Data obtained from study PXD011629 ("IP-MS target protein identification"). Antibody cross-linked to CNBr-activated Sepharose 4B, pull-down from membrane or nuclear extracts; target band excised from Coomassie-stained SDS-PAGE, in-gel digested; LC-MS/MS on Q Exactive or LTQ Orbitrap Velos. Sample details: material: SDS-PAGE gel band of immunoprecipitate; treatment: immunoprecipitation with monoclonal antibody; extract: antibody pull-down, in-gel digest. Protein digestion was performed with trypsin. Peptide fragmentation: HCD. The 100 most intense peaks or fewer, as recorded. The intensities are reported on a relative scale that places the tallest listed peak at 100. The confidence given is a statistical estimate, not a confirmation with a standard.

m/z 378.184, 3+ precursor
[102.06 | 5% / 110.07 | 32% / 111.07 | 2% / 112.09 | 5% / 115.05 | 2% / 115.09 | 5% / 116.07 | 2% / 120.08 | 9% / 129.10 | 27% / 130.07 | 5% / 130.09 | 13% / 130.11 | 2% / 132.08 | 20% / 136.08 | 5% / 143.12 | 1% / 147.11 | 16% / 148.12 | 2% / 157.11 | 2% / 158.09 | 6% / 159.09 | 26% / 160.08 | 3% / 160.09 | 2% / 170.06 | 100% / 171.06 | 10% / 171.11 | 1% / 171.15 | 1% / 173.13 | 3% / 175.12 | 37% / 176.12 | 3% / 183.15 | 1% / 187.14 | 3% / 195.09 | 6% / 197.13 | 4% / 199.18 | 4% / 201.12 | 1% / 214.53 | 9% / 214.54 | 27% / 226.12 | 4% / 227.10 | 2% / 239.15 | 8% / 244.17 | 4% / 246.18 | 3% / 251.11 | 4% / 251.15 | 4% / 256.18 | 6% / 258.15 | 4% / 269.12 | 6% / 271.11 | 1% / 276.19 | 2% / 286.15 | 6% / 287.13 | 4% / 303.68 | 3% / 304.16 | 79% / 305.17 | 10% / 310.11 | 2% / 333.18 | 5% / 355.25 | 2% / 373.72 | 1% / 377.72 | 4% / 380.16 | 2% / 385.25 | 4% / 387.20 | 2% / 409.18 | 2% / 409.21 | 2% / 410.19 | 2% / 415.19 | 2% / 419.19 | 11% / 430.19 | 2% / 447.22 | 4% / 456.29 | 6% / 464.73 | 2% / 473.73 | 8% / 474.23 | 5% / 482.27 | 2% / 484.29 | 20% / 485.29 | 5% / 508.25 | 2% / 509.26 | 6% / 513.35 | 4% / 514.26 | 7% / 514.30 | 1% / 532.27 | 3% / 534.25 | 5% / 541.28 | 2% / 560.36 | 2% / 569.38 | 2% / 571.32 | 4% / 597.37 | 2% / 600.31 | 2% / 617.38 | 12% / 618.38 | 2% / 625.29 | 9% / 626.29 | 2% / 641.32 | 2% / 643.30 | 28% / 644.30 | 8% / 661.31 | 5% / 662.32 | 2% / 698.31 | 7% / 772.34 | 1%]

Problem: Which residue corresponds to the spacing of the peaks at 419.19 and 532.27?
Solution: The gap comes to 113.08. The residue that fits is leucine or isoleucine (L/I), residue mass 113.08.

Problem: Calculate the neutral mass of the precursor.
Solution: The calculation (m/z − 1.00728) × 3 returns 1131.530 Da.

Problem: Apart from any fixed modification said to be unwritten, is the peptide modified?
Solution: No, nothing to report.

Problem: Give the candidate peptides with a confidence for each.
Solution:
1) WEREIDER (high)

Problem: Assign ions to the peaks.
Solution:
102.06 imm. E
112.09 imm. R-17
157.11 y1-18
158.09 y1-17
159.09 imm. W
160.09 imm. W 13C
175.12 y1
176.12 y1 13C
286.15 y2-18
287.13 y2-17
304.16 y2
305.17 y2 13C
409.21 y6(2+)
415.19 b6(2+)
419.19 y3
464.73 y7-18(2+)
473.73 y7(2+)
474.23 y7(2+) 13C
514.26 y4-18
532.27 y4
643.30 y5-18
644.30 y5-18 13C
661.31 y5
662.32 y5 13C

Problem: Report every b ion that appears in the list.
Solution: b6.

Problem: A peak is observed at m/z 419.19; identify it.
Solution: m/z 419.19 is labelled y3, which refers to the last 3 residues (DER), charge 1+.

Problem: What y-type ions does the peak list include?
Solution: y1, y2, y3, y4, y5, y6 and y7.

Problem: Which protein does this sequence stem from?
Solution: Splicing factor 3B subunit 1 (SF3B1, O75533, Homo sapiens), residues 388 to 395 (other genes whose proteins hold it: 1).